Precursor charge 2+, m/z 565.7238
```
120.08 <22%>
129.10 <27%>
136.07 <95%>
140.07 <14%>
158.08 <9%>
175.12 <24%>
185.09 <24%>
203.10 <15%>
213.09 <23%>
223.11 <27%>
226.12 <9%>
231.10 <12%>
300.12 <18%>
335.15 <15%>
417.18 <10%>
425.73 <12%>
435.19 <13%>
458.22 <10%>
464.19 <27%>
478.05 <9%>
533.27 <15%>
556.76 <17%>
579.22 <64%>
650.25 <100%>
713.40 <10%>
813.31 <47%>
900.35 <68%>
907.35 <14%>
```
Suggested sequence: ETSYADEC[Carbamidomethyl]R (confidence 0.99)
Modified residues: carbamidomethylation on C8
Elemental formula: C44H67N13O20S
Calculated mass: 1129.4346 Da
Precursor error: -1.4 ppm
Intensity explained: 67%
Backbone bonds with an ion: 7 of 8
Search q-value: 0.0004
Source protein: Saposin B-type domain-containing protein (spp-10, Q18276)
Location: 71-79
Residues whose order the peaks leave open: E1-T2
Assigned peaks:
136.07	imm. Y
175.12	y1
203.10	a2
213.09	b2-H2O
231.10	b2
300.12	b3-H2O
335.15	y2
464.19	y3
579.22	y4
650.25	y5
813.31	y6
900.35	y7

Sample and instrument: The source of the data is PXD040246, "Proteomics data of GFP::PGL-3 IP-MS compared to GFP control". The biological source of the sample is Caenorhabditis elegans. Recorded for this sample: material: embryos; treatment: heat stress (26 °C); extract: GFP-Trap immunoprecipitation. Protein cleavage by trypsin. Fragment spectra were generated by HCD and measured on Orbitrap Exploris 480.